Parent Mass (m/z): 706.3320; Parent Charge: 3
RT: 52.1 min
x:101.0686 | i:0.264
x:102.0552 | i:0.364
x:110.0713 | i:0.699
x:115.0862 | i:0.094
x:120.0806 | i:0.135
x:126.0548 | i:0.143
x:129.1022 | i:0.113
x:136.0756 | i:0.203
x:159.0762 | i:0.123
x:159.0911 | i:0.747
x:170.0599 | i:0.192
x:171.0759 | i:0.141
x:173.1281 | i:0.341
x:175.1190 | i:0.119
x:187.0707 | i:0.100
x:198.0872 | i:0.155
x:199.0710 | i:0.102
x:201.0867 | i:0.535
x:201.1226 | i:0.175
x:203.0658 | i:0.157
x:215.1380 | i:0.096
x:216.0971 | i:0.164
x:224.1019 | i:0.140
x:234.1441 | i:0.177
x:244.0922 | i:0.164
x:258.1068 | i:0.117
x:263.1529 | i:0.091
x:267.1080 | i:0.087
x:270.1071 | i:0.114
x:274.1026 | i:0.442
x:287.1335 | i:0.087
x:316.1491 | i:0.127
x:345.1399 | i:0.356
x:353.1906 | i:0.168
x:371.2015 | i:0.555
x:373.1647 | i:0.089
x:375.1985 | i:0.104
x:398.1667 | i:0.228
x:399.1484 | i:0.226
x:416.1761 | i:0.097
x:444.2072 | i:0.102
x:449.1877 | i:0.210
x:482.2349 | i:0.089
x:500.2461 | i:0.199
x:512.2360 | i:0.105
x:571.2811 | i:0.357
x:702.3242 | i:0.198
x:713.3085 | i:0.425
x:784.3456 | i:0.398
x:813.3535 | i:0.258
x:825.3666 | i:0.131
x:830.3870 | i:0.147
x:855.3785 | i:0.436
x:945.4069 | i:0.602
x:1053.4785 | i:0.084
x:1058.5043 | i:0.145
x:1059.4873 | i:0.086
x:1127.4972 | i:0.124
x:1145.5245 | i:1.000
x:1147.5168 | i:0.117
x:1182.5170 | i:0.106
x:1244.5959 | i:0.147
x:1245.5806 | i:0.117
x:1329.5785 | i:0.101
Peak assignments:
234.1441  y2 +SK
371.2015  y3 +H
500.2461  y4 +E
571.2811  y5 +A
702.3242  y6 +M
830.3870  y7 +Q
945.4069  y8 +D
1058.5043  y9 +I
1145.5245  y10 +S
1244.5959  y11 +V
216.0971  b2 +QS
287.1335  b3 +A
416.1761  b4 +E
1059.4873  b11
129.1022  y1-H2O
353.1906  y3-H2O
482.2349  y4-H2O
813.3535  y7-NH3
1127.4972  y10-H2O
198.0872  b2-H2O
199.0710  b2-NH3
270.1071  b3-NH3
398.1667  b4-H2O
399.1484  b4-NH3
512.2360  b5-NH3
713.3085  b7-H2O
784.3456  b8-H2O
855.3785  b9-H2O
159.0762  int. SA
173.1281  int. IS-CO
187.0707  int. DA
201.0867  int. AE
201.1226  int. IS
203.0658  int. SD
244.0922  int. DQ
258.1068  int. DAA
267.1080  int. EH
274.1026  int. SDA
316.1491  int. ISD
345.1399  int. SDAA
444.2072  int. SIDQ
102.0552  E immonium
110.0713  H immonium
Candidate: QSAEISDAAVSIDQMAEHSK [99%]
Calculated monoisotopic mass: 2115.9743 Da
Error: -0.0 ppm
Intensity explained: 76%
Protein: Methyl-accepting chemotaxis protein (HMPREF9195_00846, A0AA87NRC0)
Position in protein: 451-470

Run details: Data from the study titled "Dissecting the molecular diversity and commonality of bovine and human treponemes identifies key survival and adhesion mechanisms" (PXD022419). Recorded for this sample: material: cell pellet. Digestion was done with trypsin. Run on Q Exactive.